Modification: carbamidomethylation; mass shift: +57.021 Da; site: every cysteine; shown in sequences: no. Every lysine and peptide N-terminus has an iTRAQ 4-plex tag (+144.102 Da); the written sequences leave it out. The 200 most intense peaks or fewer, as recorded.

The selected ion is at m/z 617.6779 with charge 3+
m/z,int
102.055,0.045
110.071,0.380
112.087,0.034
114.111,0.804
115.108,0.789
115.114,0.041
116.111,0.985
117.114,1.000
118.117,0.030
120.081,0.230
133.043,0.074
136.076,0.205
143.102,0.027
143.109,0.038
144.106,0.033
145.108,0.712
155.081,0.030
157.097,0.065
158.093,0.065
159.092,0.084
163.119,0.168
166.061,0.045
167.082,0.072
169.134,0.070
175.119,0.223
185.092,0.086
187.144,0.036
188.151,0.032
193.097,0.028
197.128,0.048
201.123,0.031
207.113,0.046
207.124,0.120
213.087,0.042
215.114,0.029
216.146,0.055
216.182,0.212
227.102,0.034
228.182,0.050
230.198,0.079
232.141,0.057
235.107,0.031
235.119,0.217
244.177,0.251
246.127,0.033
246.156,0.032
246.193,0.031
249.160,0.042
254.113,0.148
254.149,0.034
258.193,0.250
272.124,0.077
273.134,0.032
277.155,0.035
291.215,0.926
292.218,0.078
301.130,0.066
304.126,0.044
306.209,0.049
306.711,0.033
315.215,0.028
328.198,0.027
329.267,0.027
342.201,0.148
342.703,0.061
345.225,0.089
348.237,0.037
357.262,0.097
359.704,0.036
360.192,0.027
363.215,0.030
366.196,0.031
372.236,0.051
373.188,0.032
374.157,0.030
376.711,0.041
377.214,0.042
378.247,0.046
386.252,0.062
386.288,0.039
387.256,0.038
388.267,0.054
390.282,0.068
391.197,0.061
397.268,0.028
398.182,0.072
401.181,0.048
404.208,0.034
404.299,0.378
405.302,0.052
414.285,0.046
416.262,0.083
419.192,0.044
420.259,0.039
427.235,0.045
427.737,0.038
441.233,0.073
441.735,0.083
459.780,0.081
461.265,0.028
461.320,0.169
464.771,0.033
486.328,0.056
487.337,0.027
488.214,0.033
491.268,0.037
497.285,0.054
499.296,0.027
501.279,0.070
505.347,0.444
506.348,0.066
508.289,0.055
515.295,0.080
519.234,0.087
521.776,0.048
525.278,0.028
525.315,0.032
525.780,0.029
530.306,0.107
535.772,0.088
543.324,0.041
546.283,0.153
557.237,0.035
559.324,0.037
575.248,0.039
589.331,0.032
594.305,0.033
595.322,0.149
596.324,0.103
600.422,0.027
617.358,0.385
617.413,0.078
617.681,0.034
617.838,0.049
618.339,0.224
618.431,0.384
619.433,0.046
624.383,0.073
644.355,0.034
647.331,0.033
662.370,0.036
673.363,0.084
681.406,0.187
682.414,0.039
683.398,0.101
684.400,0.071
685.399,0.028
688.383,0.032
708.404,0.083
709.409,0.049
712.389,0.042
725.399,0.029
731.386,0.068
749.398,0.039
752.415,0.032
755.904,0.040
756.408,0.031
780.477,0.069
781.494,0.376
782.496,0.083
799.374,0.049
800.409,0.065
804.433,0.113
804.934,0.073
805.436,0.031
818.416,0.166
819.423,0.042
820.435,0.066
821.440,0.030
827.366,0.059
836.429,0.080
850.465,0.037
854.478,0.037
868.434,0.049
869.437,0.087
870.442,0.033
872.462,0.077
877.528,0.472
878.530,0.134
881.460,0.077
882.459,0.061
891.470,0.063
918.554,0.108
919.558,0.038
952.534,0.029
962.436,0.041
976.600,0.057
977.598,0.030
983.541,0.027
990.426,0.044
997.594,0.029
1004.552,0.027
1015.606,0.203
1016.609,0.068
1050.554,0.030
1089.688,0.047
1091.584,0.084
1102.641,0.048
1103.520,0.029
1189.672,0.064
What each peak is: immonium H (110.071) | tag reporter (114.111) | tag reporter (115.108) | tag reporter (115.114) | tag reporter (116.111) | tag reporter (117.114) | tag reporter M+1 (118.117) | immonium F (120.081) | immonium Y (136.076) | whole tag (145.108) | a1 (216.182) | b1 (244.177) | int. PSS-H2O (254.113) | int. PSS (272.124) | y1 (291.215) | y1 M+1 (292.218) | y2-H2O (386.288) | int. PHY (398.182) | y2 (404.299) | y2 M+1 (405.302) | int. PSSF (419.192) | y6^2 (459.780) | y3-H2O (487.337) | b4-H2O (497.285) | y7-H2O^2 (499.296) | y3 (505.347) | y3 M+1 (506.348) | b4 (515.295) | b9^2 (535.772) | y4-H2O (600.422) | p^3 (617.681) | b5-H2O (644.355) | b5 (662.370) | y11^2 (712.389) | int. PHYITL (725.399) | b6-H2O (731.386) | b6 (749.398) | y12^2 (755.904) | y12^2 M+1 (756.408) | y5 (781.494) | y5 M+1 (782.496) | y13^2 (804.433) | y13^2 M+1 (804.934) | y13^2 M+2 (805.436) | b7-H2O (818.416) | b7-H2O M+1 (819.423) | b7 (836.429) | y6 (918.554) | y6 M+1 (919.558) | y7-H2O (997.594) | y7 (1015.606) | y7 M+1 (1016.609) | y8 (1102.641) | y9 (1189.672)
Top candidate: VPSSFSSPHYITLK (0.99)
Modified residues: only the fixed ones; Precursor error: -3.4 ppm; Matched intensity: 51%; Bonds covered: 12 of 13; Organism: Mus musculus

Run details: The origin of the sample is Mus musculus. Recorded for this sample: material: sperm; itraq mix: Cmtm4 knockout and wild type. Digest: trypsin. Mass spectrometer used: Q Exactive.